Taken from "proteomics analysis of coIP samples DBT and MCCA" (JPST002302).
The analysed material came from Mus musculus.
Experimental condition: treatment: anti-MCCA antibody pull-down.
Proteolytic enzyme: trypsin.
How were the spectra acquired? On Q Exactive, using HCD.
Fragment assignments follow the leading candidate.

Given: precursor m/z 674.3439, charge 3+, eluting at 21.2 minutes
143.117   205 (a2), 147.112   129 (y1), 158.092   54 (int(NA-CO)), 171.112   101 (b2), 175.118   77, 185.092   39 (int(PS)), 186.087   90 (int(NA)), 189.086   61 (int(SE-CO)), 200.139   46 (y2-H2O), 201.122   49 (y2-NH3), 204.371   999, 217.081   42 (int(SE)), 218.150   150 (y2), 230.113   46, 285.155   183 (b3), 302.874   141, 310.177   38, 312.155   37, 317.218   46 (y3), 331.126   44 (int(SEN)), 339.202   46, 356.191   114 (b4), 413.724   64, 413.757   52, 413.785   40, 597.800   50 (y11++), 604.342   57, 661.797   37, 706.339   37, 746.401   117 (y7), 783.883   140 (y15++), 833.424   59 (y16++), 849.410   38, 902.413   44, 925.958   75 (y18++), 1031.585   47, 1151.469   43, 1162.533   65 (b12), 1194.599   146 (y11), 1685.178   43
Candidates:
#1 AVNAVGVSEPSEISENVVAK with a sodium ion in place of a proton (+21.982 Da); the site is not settled, 0.90
Neutral mass: 2020.010 Da